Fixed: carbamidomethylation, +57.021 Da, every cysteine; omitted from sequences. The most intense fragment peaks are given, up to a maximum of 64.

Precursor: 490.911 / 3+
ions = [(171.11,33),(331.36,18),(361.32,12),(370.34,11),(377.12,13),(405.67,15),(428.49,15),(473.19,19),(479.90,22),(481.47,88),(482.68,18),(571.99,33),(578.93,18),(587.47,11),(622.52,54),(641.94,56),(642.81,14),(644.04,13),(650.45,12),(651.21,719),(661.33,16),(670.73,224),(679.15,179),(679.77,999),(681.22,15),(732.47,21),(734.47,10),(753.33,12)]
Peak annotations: 171.11 = b2, 571.99 = y10^2+, 622.52 = y11^2+, 641.94 = y12-H2O^2+, 651.21 = y12^2+, 670.73 = y13-H2O^2+ or y13-NH3^2+, 679.77 = y13^2+, 732.47 = y7
Ranked matches:
1. LGGTCLHAGCIPSK | 99%
Modified residues: only the fixed ones | Chemical formula: C61H103N19O19S2 | Intensity explained: 80% | Cleavages seen: 5 of 13 | From protein: Dihydrolipoyl dehydrogenase (HNR31_000138, A0A7W0BYF8) | Protein positions: 38-51 | Precursor neutral mass: 1469.711 Da | Stretches of unproven order: C5-H7, A8-K14

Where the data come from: The sample analysed here came from Thermaerobacillus caldiproteolyticus. The sample: strain: 1A02591; material: culture supernatant (secretome); medium: casein medium (0.3% casein, 0.2% yeast extract, artificial seawater, pH 7.5); time: 12 h growth at 55°C; extract: TCA/acetone precipitated proteins, trypsin digest; genome: JAEILW000000000. The enzyme used for digestion was trypsin. Fragmentation was carried out by CID, with LTQ Orbitrap Elite as the instrument. Fragment m/z values are accurate only to about 0.5.